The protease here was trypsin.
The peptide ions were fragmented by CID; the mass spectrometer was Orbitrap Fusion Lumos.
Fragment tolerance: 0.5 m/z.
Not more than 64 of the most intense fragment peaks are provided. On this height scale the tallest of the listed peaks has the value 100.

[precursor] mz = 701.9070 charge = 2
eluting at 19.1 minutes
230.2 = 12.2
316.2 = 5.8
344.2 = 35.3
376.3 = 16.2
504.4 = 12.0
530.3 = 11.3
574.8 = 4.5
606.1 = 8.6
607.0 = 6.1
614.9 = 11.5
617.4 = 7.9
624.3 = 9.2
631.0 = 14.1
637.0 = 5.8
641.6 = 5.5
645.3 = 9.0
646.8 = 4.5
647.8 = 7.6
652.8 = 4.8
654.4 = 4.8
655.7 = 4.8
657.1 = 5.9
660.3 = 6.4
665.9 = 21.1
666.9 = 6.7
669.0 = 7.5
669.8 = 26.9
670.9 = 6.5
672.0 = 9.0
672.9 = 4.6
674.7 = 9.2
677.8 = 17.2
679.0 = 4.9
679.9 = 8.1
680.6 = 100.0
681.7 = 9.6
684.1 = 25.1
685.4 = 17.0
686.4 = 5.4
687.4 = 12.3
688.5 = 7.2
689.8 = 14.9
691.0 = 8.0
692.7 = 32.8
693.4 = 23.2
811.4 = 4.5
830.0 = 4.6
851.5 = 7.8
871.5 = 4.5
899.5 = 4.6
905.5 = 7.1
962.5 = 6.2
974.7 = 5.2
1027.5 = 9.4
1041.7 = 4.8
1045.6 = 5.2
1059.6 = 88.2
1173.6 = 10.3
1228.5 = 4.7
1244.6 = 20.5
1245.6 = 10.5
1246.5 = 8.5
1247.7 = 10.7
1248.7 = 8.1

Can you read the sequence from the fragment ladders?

Given a precursor m/z of 701.9070 and a charge of 2+, the neutral mass equals 1401.799 Da.

For the y series, read from the C-terminus and start from water plus a proton (19.018):
y1 376.3: +357.3 = K(+229.16)
y2 504.4: +128.1 = Q
y3 617.4: +113.0 = L/I
y? 905.5: +288.1 = possibly C(+57.02) + Q
y? 962.5: +57.0 = G
y? 1059.6: +97.1 = P
Last y ion to whole peptide (MH+): 343.2 = N with the terminal +229.16

b series read N-terminus first; origin at a proton (1.007):
b1 344.2: +343.2 = N with the terminal +229.16
b? 899.5: +555.3 = a gap, not read here
b? 1027.5: +128.0 = Q
The last b ion falls 357.3 short of MH+ minus water, which corresponds to K(+229.16)

Together the steps give (tmt)-NPG[288.1]LQK(tmt), with each open stretch written as its mass. L = Leu or Ile.

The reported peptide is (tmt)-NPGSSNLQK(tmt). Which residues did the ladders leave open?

SSN weighs 288.107, for the gap of 288.1.
The peptide's calculated mass is 1401.798 Da.

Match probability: 99%
Annotation: 316.2 a(1); 344.2 b(1); 376.3 y(1); 504.4 y(2); 530.3 y(8)²⁺; 617.4 y(3); 654.4 b(5)-H2O; 692.7 parent-H2O²⁺; 871.5 a(7); 899.5 b(7); 905.5 y(6); 962.5 y(7); 1027.5 b(8); 1059.6 y(8)